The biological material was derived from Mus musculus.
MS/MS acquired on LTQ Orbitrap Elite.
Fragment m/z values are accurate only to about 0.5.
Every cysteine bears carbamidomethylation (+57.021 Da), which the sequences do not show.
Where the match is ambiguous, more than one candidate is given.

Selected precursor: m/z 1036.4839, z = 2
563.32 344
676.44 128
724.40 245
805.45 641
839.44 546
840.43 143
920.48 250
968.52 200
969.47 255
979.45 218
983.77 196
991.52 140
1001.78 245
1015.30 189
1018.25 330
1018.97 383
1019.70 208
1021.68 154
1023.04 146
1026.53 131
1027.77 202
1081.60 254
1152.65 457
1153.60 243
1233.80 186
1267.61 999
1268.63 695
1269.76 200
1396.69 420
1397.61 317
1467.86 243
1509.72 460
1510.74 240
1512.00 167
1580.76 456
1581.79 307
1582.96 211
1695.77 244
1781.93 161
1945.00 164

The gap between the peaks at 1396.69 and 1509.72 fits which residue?
Here the gap is 113.03, a match for leucine or isoleucine (L/I) with its residue mass of 113.08.

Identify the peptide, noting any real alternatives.
(-17.03)-QAQQERDELADEIANSSGK, probability 0.99

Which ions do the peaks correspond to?
y(6) at 563.32, y(7) at 676.44, y(8) at 805.45, y(9) at 920.48, y(10) at 991.52, y(12) at 1233.80, b(6) at 724.40, b(7) at 839.44, b(8) at 968.52, b(9) at 1081.60, b(10) at 1152.65, b(11) at 1267.61, b(12) at 1396.69, b(13) at 1509.72, b(14) at 1580.76, b(16) at 1781.93, prec-H2O²⁺ at 1027.77, b(7) isotope at 840.43, b(10) isotope at 1153.60, b(11) isotope at 1268.63, b(12) isotope at 1397.61, b(13) isotope at 1510.74, b(14) isotope at 1581.79

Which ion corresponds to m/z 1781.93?
Ion: b(16). m/z: 1781.93. Corresponds to the first 16 residues (QAQQERDELADEIANS), charge 1+.